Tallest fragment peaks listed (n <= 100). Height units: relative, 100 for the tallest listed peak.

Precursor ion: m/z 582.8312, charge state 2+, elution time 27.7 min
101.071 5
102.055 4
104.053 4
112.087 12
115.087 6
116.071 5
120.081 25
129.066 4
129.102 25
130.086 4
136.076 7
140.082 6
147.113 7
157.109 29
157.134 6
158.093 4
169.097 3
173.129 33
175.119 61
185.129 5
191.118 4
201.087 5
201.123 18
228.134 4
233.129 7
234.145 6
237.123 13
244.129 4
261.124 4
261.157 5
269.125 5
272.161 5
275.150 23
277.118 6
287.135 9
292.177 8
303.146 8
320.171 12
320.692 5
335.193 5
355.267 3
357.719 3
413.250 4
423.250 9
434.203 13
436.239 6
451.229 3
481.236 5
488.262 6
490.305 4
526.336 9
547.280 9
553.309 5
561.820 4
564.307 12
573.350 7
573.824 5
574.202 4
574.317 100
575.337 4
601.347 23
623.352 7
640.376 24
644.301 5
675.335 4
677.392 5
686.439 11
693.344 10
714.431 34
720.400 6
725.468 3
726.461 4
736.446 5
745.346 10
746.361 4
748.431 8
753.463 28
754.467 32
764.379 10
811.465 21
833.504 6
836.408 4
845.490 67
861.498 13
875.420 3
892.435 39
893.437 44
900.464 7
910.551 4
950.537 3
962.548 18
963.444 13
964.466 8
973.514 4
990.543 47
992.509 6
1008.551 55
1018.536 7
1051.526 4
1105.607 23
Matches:
* RYPAIIFER	99%
Elemental formula: C55H85N15O13 | Calculated monoisotopic mass: 1163.6451 Da | Matched intensity: 51% | Cleavages seen: 8 of 8 | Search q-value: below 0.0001 | Species: Cellulophaga lytica | Neutral mass: 1163.648 Da
Ion assignments:
102.055  imm(E)
112.087  imm(R-NH3)
120.081  imm(F)
136.076  imm(Y)
157.109  y1-H2O
157.134  AI-CO internal
158.093  y1-NH3
169.097  PA internal
175.119  y1
185.129  AI internal
233.129  YP-CO internal
261.124  YP internal
277.118  FE internal
287.135  y2-NH3
292.177  a2
303.146  b2-NH3
320.171  b2
357.719  b6++
423.250  y7++
434.203  y3-NH3
451.229  y3
488.262  b4
573.350  a5
573.824  precursor-H2O++
574.317  precursor-NH3++
601.347  b5
686.439  a6
714.431  b6
748.431  y6
833.504  a7
845.490  y7
861.498  b7
962.548  a8
973.514  b8-NH3
990.543  b8
1008.551  y8
Apparently also in the isolation window: KGLNINLVGAAEQTTSK, 3+, precursor 581.99. Ions: y1 147.113, y2 234.145, y3 335.193, b4 413.250, y4 436.239, b5 526.336, b6 640.376, y6 693.344, b7 753.463, y7 764.379, y9 892.435

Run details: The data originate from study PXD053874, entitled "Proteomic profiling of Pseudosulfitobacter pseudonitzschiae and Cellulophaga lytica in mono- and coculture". Species in the dataset: Cellulophaga lytica and Pseudosulfitobacter pseudonitzschiae. The sample: material: cells from agar colonies; medium: RMAR agar (1.2% agar). Proteins were cut into peptides with trypsin. The spectra come from Orbitrap Exploris 480, and fragmentation was by HCD.